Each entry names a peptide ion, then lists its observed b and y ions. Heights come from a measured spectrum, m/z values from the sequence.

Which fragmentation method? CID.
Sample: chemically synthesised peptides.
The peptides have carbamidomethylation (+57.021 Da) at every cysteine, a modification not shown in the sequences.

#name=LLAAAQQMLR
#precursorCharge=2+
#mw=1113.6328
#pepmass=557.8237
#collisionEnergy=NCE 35
175.119; I=9 (y1) | 227.175; I=32 (b2) | 288.203; I=15 (y2) | 298.213; I=21 (b3) | 338.184; I=1 (y5²⁺) | 369.250; I=17 (b4) | 373.703; I=4 (y6²⁺) | 409.221; I=2 (y7²⁺) |
419.243; I=16 (y3) | 440.287; I=18 (b5) | 444.740; I=52 (y8²⁺) | 501.282; I=20 (y9²⁺) | 547.302; I=26 (y4) | 568.345; I=8 (b6) | 675.361; I=42 (y5) | 696.404; I=9 (b7) |
746.398; I=52 (y6) | 817.435; I=47 (y7) | 827.444; I=11 (b8) | 888.472; I=100 (y8) | 940.528; I=19 (b9) | 1001.556; I=1 (y9)

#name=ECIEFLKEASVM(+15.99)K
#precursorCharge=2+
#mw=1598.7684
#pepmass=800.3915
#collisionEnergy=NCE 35
290.081; I=21 (b2) | 294.148; I=43 (y2) | 393.217; I=14 (y3) | 403.165; I=21 (b3) | 480.249; I=50 (y4) | 532.207; I=14 (b4) | 534.792; I=14 (y9²⁺) | 551.286; I=57 (y5) |
599.313; I=14 (y10²⁺) | 655.855; I=57 (y11²⁺) | 679.276; I=29 (b5) | 680.328; I=93 (y6) | 727.339; I=14 (b12²⁺) | 735.870; I=79 (y12²⁺) | 808.423; I=57 (y7) | 920.455; I=7 (b7) |
921.507; I=100 (y8) | 1049.497; I=43 (b8) | 1068.576; I=100 (y9) | 1120.534; I=50 (b9) | 1197.618; I=79 (y10) | 1207.566; I=14 (b10) | 1306.635; I=29 (b11) | 1310.702; I=36 (y11) |
1453.670; I=14 (b12)

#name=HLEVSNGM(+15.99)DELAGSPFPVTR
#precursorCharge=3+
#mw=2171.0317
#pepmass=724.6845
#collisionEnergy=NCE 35
251.150; I=1 (b2) | 276.167; I=2 (y2) | 310.182; I=1 (y5²⁺) | 358.708; I=13 (y6²⁺) | 380.193; I=1 (b3) | 402.224; I=5 (y7²⁺) | 430.735; I=2 (y8²⁺) | 466.253; I=4 (y9²⁺) |
472.288; I=30 (y4) | 479.261; I=9 (b4) | 500.214; I=3 (b9²⁺) | 522.795; I=1 (y10²⁺) | 564.735; I=18 (b10²⁺) | 566.293; I=3 (b5) | 619.356; I=8 (y5) | 621.277; I=44 (b11²⁺) |
644.830; I=1 (y12²⁺) | 656.796; I=86 (b12²⁺) | 680.336; I=6 (b6) | 685.306; I=30 (b13²⁺) | 716.409; I=100 (y6) | 718.348; I=2 (y13²⁺) | 746.859; I=1 (y14²⁺) | 777.349; I=1 (b15²⁺) |
803.441; I=18 (y7) | 847.396; I=1 (y16²⁺) | 850.883; I=21 (b16²⁺) | 860.462; I=61 (y8) | 884.393; I=5 (b8) | 931.500; I=17 (y9) | 948.943; I=9 (b18²⁺) | 999.420; I=9 (b9) |
1017.994; I=2 (y19²⁺) | 1044.584; I=3 (y10) | 1128.463; I=14 (b10) | 1241.547; I=8 (b11) | 1312.584; I=4 (b12) | 1369.605; I=2 (b13) | 1456.637; I=6 (b14)

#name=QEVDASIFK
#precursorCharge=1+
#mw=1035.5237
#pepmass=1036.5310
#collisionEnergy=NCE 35
294.181; I=6 (y2) | 357.177; I=4 (b3) | 407.265; I=9 (y3) | 472.204; I=3 (b4) | 494.297; I=27 (y4) | 543.241; I=4 (b5) | 565.334; I=100 (y5) | 630.273; I=6 (b6) |
680.361; I=28 (y6) | 743.357; I=9 (b7) | 779.430; I=35 (y7) | 890.425; I=22 (b8) | 908.472; I=5 (y8)

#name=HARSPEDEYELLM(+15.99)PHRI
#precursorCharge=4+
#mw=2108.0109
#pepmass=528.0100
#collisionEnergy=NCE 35
183.106; I=2 (b3²⁺) | 213.135; I=2 (y3²⁺) | 261.661; I=7 (y4²⁺) | 288.203; I=4 (y2) | 335.179; I=7 (y5²⁺) | 339.670; I=4 (b6²⁺) | 342.192; I=2 (y8³⁺) | 391.721; I=5 (y6²⁺) |
397.183; I=11 (b7²⁺) | 405.507; I=1 (b10³⁺) | 425.262; I=5 (y3) | 439.560; I=2 (y10³⁺) | 443.202; I=3 (b11³⁺) | 448.263; I=8 (y7²⁺) | 452.236; I=3 (b4) | 461.704; I=13 (b8²⁺) |
477.903; I=4 (y11³⁺) | 480.897; I=4 (b12³⁺) | 512.784; I=61 (y8²⁺) | 522.315; I=33 (y4) | 543.236; I=8 (b9²⁺) | 553.268; I=1 (y13³⁺) | 582.279; I=2 (y14³⁺) | 594.316; I=4 (y9²⁺) |
607.757; I=43 (b10²⁺) | 634.312; I=2 (y15³⁺) | 657.991; I=7 (y16³⁺) | 658.837; I=4 (y10²⁺) | 659.979; I=5 (b16³⁺) | 664.299; I=100 (b11²⁺) | 669.350; I=20 (y5) | 678.332; I=16 (b6) |
716.350; I=2 (y11²⁺) | 720.841; I=40 (b12²⁺) | 782.434; I=3 (y6) | 793.359; I=2 (b7) | 794.359; I=10 (b13²⁺) | 829.398; I=1 (y13²⁺) | 922.401; I=1 (b8)

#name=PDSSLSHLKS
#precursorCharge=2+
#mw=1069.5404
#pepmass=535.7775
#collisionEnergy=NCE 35
213.087; I=12 (b2) | 234.145; I=6 (y2) | 300.119; I=6 (b3) | 347.229; I=6 (y3) | 362.667; I=1 (b7²⁺) | 387.151; I=6 (b4) | 419.209; I=4 (b8²⁺) | 429.738; I=12 (y8²⁺) |
483.256; I=100 (b9²⁺) | 484.288; I=28 (y4) | 487.251; I=4 (y9²⁺) | 500.235; I=9 (b5) | 571.320; I=12 (y5) | 587.267; I=1 (b6) | 684.404; I=7 (y6) | 724.326; I=9 (b7) |
771.436; I=6 (y7) | 837.410; I=21 (b8) | 858.468; I=21 (y8) | 965.505; I=3 (b9) | 973.495; I=6 (y9)

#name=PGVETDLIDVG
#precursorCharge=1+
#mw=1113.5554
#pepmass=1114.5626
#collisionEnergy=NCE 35
383.193; I=3 (b4) | 484.240; I=2 (b5) | 599.267; I=16 (b6) | 712.351; I=13 (b7) | 825.435; I=34 (b8) | 940.462; I=54 (b9) | 1039.531; I=100 (b10)

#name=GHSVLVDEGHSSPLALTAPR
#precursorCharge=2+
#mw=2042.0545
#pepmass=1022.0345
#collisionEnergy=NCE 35
343.209; I=5 (y3) | 381.188; I=4 (b4) | 444.257; I=14 (y4) | 494.272; I=15 (b5) | 557.341; I=19 (y5) | 559.765; I=2 (b11²⁺) | 575.322; I=13 (y11²⁺) | 593.341; I=20 (b6) |
628.378; I=12 (y6) | 651.807; I=2 (b13²⁺) | 668.354; I=2 (y13²⁺) | 708.367; I=27 (b7) | 725.868; I=1 (y14²⁺) | 741.462; I=3 (y7) | 743.868; I=2 (b15²⁺) | 775.402; I=3 (y15²⁺) |
800.410; I=2 (b16²⁺) | 831.944; I=10 (y16²⁺) | 837.410; I=22 (b8) | 838.515; I=61 (y8) | 850.934; I=1 (b17²⁺) | 881.478; I=19 (y17²⁺) | 886.452; I=3 (b18²⁺) | 894.432; I=16 (b9) |
924.994; I=2 (y18²⁺) | 925.547; I=100 (y9) | 934.979; I=2 (b19²⁺) | 993.524; I=5 (y19²⁺) | 1012.579; I=63 (y10) | 1031.490; I=12 (b10) | 1118.522; I=20 (b11) | 1149.637; I=32 (y11) |
1205.555; I=16 (b12) | 1206.659; I=61 (y12) | 1335.702; I=46 (y13) | 1415.691; I=7 (b14) | 1450.729; I=59 (y14) | 1486.729; I=11 (b15) | 1549.797; I=24 (y15) | 1599.812; I=12 (b16) |
1662.881; I=13 (y16) | 1700.860; I=4 (b17) | 1761.949; I=2 (y17) | 1771.897; I=9 (b18) | 1848.981; I=1 (y18)

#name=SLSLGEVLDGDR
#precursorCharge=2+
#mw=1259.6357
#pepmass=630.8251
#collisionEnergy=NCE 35
201.123; I=10 (b2) | 288.155; I=10 (b3) | 290.146; I=3 (y2) | 347.167; I=21 (y3) | 401.239; I=5 (b4) | 402.198; I=1 (y7²⁺) | 430.709; I=3 (y8²⁺) | 458.261; I=5 (b5) |
462.194; I=56 (y4) | 487.251; I=5 (y9²⁺) | 530.767; I=42 (y10²⁺) | 575.278; I=59 (y5) | 587.304; I=13 (b6) | 674.347; I=42 (y6) | 686.372; I=19 (b7) | 799.456; I=18 (b8) |
803.389; I=24 (y7) | 860.411; I=100 (y8) | 914.483; I=16 (b9) | 971.504; I=2 (b10) | 973.495; I=22 (y9) | 1060.527; I=44 (y10) | 1086.531; I=5 (b11)

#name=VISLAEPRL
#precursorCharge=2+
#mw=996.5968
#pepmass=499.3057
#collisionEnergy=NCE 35
213.160; I=28 (b2) | 300.192; I=9 (b3) | 385.256; I=33 (y3) | 393.229; I=9 (y7²⁺) | 413.276; I=7 (b4) | 433.758; I=19 (b8²⁺) | 449.771; I=3 (y8²⁺) | 484.313; I=15 (b5) |
514.298; I=30 (y4) | 585.336; I=47 (y5) | 613.356; I=10 (b6) | 698.420; I=11 (y6) | 785.452; I=100 (y7)

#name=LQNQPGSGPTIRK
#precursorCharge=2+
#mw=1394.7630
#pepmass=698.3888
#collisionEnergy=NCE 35
242.150; I=11 (b2) | 303.214; I=5 (y2) | 356.193; I=5 (b3) | 416.298; I=2 (y3) | 456.767; I=5 (y9²⁺) | 484.251; I=11 (b4) | 520.796; I=2 (y10²⁺) | 577.817; I=20 (y11²⁺) |
581.304; I=3 (b5) | 614.398; I=5 (y5) | 625.336; I=9 (b12²⁺) | 638.326; I=5 (b6) | 641.847; I=8 (y12²⁺) | 671.420; I=16 (y6) | 725.358; I=3 (b7) | 758.452; I=4 (y7) |
815.473; I=6 (y8) | 912.526; I=100 (y9) | 980.480; I=1 (b10) | 1040.585; I=8 (y10) | 1093.564; I=3 (b11) | 1154.628; I=15 (y11) | 1249.665; I=3 (b12)